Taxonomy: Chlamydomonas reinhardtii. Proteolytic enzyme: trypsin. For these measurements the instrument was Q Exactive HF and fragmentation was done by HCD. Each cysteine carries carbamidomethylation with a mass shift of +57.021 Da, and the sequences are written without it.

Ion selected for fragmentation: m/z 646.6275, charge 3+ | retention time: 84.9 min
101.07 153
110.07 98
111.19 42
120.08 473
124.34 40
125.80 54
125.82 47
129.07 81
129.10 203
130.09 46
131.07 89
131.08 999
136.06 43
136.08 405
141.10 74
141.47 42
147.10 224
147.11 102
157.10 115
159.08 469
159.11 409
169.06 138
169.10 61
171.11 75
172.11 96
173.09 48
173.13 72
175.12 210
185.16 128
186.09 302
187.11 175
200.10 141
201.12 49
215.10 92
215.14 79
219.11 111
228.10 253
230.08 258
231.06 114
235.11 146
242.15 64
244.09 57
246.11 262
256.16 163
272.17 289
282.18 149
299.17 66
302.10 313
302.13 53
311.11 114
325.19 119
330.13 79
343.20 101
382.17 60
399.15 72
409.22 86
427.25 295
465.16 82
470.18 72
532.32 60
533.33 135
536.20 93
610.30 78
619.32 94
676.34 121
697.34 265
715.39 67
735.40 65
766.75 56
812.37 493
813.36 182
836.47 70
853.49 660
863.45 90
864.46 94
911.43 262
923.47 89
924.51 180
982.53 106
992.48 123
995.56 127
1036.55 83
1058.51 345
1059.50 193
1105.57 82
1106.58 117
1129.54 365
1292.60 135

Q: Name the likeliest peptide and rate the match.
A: SASVDDAYAFVDSNSHPR
How sure: 0.99

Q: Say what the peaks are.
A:
| m/z | ion |
|---|---|
| 110.07 | immonium H |
| 120.08 | immonium F |
| 131.08 | a2 |
| 136.08 | immonium Y |
| 159.08 | b2 |
| 175.12 | y1 |
| 228.10 | b3-H2O |
| 246.11 | b3 |
| 272.17 | y2 |
| 302.10 | int. DDA |
| 382.17 | int. YAF |
| 409.22 | y3 |
| 465.16 | int. DDAY |
| 610.30 | y5 |
| 697.34 | y6 |
| 812.37 | y7 |
| 911.43 | y8 |
| 1058.51 | y9 |
| 1129.54 | y10 |
| 1292.60 | y11 |